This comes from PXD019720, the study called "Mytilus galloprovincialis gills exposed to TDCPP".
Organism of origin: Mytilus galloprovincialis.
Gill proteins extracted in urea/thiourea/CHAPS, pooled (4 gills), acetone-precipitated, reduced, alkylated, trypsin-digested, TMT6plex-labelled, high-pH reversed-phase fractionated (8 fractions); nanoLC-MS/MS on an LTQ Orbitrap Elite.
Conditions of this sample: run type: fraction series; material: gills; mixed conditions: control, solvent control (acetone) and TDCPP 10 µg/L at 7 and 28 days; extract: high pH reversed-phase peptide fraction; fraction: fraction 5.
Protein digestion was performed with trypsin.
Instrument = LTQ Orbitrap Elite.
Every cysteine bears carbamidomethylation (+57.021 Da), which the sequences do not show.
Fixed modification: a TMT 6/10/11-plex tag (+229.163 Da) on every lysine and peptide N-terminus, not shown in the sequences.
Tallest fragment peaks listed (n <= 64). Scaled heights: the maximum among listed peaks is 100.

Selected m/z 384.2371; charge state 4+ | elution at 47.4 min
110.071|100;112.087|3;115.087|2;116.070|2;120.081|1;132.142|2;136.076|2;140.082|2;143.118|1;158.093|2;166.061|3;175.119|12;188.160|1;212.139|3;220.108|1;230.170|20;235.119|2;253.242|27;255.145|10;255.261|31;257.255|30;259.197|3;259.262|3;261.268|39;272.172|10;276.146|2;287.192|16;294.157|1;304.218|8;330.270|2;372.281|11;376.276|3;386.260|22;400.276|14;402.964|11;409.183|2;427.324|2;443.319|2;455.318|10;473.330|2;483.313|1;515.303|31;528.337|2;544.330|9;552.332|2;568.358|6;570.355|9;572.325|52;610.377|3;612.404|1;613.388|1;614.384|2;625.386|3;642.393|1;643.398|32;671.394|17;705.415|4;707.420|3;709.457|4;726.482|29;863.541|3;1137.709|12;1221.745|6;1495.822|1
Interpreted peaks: y1 +R 175.119; y2 +P 272.172; y4 +PK 726.482; y5 +H 863.541; b1 +G 287.192; b2 +I 400.276; b3 +N[Deamidated] 515.303; b4 +G 572.325; b5 +V 671.394; y1-NH3 158.093; y2-NH3 255.145; y3-NH3 612.404; y4-NH3 709.457; a1 259.197; a2 372.281; a4 544.330; a5 643.398; internal HP 235.119; internal GVH 294.157; internal N[Deamidated]GVH 409.183; internal PK-CO 427.324; internal PK 455.318; Imm-H 110.071; Imm-R-NH3 112.087; cleaved tag 230.170
Plausible peptides:
* GIN[Deamidated]GVHPKPR [0.99]
Mods: deamidation on N3
Molecular formula: C63[13C]8H118N18[15N]2O17
Precursor mass error: +0.0 ppm
Bond coverage: 8 of 9
Taxon: Mytilus galloprovincialis
Observed mass: 1532.919 Da
Residues whose order the peaks leave open: P7-K8